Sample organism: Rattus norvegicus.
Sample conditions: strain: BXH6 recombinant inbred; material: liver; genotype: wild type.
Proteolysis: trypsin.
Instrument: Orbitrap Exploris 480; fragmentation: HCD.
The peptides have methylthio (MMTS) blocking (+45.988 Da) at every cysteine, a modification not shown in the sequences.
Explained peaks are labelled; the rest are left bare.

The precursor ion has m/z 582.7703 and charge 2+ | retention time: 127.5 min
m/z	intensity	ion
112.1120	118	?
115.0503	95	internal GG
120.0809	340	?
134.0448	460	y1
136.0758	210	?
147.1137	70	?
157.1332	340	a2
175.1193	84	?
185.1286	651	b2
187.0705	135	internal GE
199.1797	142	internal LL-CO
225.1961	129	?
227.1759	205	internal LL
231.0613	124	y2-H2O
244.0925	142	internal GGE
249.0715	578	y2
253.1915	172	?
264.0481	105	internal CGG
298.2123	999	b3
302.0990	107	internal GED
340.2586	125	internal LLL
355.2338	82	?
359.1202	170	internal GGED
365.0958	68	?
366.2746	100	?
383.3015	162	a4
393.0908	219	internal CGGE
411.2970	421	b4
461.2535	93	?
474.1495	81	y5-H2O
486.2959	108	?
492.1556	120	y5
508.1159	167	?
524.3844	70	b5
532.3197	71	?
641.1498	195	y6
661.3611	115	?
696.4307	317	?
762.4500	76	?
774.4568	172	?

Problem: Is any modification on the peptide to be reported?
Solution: The answer is no.

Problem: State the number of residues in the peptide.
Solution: The peptide has 11 residues.

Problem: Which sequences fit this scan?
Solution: ALLLLCGGEDD (99%)

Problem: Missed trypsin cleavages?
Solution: Missed cleavages: none.